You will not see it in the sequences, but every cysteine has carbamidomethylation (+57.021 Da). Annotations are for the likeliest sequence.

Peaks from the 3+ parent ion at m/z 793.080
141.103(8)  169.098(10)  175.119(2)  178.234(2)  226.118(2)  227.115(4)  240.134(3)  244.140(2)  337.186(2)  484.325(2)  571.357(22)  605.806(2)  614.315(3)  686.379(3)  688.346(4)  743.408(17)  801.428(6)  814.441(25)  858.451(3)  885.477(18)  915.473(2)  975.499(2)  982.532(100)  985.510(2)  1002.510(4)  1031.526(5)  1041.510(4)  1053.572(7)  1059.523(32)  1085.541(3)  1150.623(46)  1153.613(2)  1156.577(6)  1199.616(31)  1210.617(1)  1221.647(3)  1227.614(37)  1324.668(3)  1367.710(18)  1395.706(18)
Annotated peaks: 141.10 is internal PA-CO; 169.10 is internal PA; 175.12 is y1; 226.12 is internal GPA; 227.12 is b2-NH3; 240.13 is internal APA; 244.14 is b2; 337.19 is internal PAPA; 484.33 is y4; 571.36 is y5; 605.81 is b13-NH3^2; 614.32 is b13^2; 686.38 is y6; 688.35 is b6; 743.41 is y7; 801.43 is b7; 814.44 is y8; 858.45 is b8; 885.48 is y9; 915.47 is b9; 982.53 is y10; 1002.51 is b10; 1031.53 is a11; 1041.51 is b11-H2O; 1053.57 is y11; 1059.52 is b11; 1150.62 is y12; 1156.58 is b12; 1199.62 is a13; 1221.65 is y13; 1227.61 is b13; 1324.67 is b14; 1367.71 is a15; 1395.71 is b15
ID: SRPPSYLGGSGPAPAPAAGDSPVLR, probability 99%
Elemental formula: C104H165N31O33; Monoisotopic mass: 2376.2186 Da; Bond coverage: 18 of 24; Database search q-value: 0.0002; Source protein: ArfGAP with SH3 domain, ANK repeat and PH domain-containing protein isoform X1 (LOC113496317, A0A7E5VSN5); Location: 728-752; Taxon: Trichoplusia ni; Residues whose order the peaks leave open: S1-R2, P3-Y6, P22-L24

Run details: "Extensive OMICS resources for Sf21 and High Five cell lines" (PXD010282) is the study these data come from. The study covers Spodoptera frugiperda and Trichoplusia ni. Enzyme: trypsin. Fragment peaks have been charge-reduced to 1+ wherever their charge could be determined.